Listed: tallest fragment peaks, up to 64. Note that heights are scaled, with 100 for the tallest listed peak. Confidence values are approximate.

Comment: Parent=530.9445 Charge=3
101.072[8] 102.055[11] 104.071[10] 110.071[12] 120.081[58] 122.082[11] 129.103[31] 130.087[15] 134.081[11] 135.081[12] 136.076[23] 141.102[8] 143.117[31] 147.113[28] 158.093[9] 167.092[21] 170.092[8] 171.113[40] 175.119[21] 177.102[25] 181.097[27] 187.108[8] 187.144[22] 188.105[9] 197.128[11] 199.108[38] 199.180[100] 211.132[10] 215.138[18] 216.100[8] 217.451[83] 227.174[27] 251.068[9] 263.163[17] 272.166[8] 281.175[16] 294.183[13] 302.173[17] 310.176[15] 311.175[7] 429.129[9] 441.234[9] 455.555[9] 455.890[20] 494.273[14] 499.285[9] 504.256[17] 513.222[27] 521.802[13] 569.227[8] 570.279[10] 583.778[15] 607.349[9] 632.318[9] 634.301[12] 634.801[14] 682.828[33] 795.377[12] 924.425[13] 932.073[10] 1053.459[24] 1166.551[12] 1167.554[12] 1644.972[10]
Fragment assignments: 147.113 [y1 +K], 310.176 [y2 +Y], 504.256 [y3 +H(+57.02)], 632.318 [y4 +Q], 795.377 [y5 +Y], 924.425 [y6 +E], 1053.459 [y7 +E], 1166.551 [y8 +L], 583.778 [y8++], 634.301 [y9++ +T], 682.828 [y10++ +P], 455.555 [y10+++], 227.174 [b2 +II], 129.103 [y1-H2O], 130.087 [y1-NH3], 199.180 [a2], 441.234 [internal-PTLE], 570.279 [internal-PTLEE], 101.072 [Imm-Q], 102.055 [Imm-E], 110.071 [Imm-H], 136.076 [Imm-Y], 634.801 [y9++ M+1], 1167.554 [y8 M+1]
Assignment: IIPTLEEYQH(+57.02)YK
Match confidence: 90%
PTMs: carbamidomethylation on H10; Elemental formula: C74H111N17O22; Monoisotopic mass: 1589.8090 Da; Cleavages seen: 10 of 11; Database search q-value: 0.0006; From protein: Isoform 3 of Heterogeneous nuclear ribonucleoprotein K (HNRNPK, P61978-3); Position in protein: 104-115; Species: Homo sapiens; Neutral mass: 1589.812 Da

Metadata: The sample analysed here came from Homo sapiens. The peptides result from digestion with trypsin. How were the spectra acquired? On Q Exactive HF, using HCD.